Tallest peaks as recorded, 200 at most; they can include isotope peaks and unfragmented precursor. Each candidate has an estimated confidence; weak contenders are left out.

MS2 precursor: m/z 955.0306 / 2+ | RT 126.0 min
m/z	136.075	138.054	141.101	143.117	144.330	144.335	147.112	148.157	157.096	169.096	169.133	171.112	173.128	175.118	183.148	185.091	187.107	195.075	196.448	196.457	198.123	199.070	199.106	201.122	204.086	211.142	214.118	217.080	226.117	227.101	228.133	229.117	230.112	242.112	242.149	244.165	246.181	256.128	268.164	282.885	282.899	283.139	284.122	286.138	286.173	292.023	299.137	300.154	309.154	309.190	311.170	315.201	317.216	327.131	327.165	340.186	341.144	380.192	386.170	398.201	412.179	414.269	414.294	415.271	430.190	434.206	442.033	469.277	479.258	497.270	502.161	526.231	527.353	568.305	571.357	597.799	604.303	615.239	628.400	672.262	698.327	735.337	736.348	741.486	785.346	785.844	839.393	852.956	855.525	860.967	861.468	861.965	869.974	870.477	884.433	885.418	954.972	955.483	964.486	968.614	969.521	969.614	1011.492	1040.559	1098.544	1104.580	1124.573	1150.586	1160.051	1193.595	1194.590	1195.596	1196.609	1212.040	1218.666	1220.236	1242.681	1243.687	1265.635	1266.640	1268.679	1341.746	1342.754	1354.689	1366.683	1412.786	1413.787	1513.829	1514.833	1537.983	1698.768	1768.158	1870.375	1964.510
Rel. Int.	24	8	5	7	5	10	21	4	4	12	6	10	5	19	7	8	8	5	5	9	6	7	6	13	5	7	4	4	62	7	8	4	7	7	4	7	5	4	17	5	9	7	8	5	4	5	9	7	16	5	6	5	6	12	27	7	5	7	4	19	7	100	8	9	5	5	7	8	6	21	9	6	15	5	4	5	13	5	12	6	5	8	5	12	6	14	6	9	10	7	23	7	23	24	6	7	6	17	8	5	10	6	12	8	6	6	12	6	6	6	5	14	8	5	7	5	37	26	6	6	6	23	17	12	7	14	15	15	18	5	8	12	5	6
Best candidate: GLPQTAVC(+57.02)NLNITLPAVK
Posterior probability: 99%
Other possibilities: n/a
Modified residues: carbamidomethylation on C8
Elemental formula: C84H145N23O25S
From protein: Ankyrin 3 (ANK3, A0A671XW42)
Location: 1298-1315
Organism: Sparus aurata
Measured neutral mass: 1908.047 Da
Residues the ladder does not order: G1-L2, C8-N9
Ions assigned: 147.112 (y1), 246.181 (y2), 317.216 (y3), 414.269 (y4), 527.353 (y5), 628.400 (y6), 741.486 (y7), 855.525 (y8), 968.614 (y9), 1242.681 (y11), 1341.746 (y12), 1412.786 (y13), 1513.829 (y14), 869.974 (y16^2), 171.112 (b2), 268.164 (b3), 497.270 (b5), 568.305 (b6), 860.967 (y16-H2O^2), 861.468 (y16-NH3^2), 479.258 (b5-H2O), 143.117 (a2), 469.277 (a5), 309.154 (internal PQT-H2O), 327.165 (internal PQT), 398.201 (internal PQTA), 415.271 (y4 13C), 861.965 (y16-NH3^2 13C), 870.477 (y16^2 13C), 969.614 (y9 13C), 1243.687 (y11 13C), 1342.754 (y12 13C), 1413.787 (y13 13C), 1514.833 (y14 13C)

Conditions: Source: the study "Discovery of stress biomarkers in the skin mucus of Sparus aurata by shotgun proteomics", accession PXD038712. The sample material stems from Sparus aurata. Skin mucus diluted, solubilised with DTT/EDTA buffer, cleaned up with a 2D clean-up kit, SP3 preparation, trypsin/LysC digestion; nanoLC C18 (50 cm) on Q Exactive, positive DDA top-10 HCD. Experimental condition: material: skin mucus; treatment: hypoxia. The protein sample was treated with trypsin for digestion. Mass spectrometer used: Q Exactive.